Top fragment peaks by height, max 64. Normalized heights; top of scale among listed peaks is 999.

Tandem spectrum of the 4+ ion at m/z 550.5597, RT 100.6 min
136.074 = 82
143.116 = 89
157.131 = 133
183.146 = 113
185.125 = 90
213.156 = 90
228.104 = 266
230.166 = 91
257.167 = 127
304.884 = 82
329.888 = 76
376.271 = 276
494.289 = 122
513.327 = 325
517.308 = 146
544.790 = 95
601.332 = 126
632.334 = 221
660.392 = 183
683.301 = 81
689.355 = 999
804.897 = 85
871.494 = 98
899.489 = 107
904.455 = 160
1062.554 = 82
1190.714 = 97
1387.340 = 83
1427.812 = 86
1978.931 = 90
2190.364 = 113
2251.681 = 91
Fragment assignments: 157.131 -> int LA-CO | 185.125 -> int LA | 213.156 -> int IV | 230.166 -> cleaved tag | 257.167 -> y2 2+ | 376.271 -> y1 | 513.327 -> y2 | 517.308 -> b3 | 544.790 -> y7 2+ | 601.332 -> y8 2+ | 632.334 -> b4 | 660.392 -> y3 | 689.355 -> b5 | 871.494 -> a7 | 899.489 -> b7 | 904.455 -> y5
Possible sequences:
- (tmt)-SSLDGPIVLAIEDFHK(tmt): firm, 99%
PTMs: a TMT 6/10/11-plex tag on the N-terminus and a TMT 6/10/11-plex tag on K16
Elemental formula: C95[13C]8H165N21[15N]2O29
Monoisotopic mass: 2198.2353 Da
Precursor error: -11.6 ppm
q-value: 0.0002
Taxon: Mus musculus
Neutral mass: 2198.210 Da

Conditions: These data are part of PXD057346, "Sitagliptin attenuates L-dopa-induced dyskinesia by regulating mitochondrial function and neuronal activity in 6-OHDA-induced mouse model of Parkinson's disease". This sample is of Mus musculus origin. Conditions of this sample: run type: fraction series; material: striatum; mixed conditions: vehicle + L-dopa and sitagliptin + L-dopa; fraction: fraction 05. Protease: trypsin. The fragmentation method was HCD, and the measurements were made on Orbitrap Exploris 240.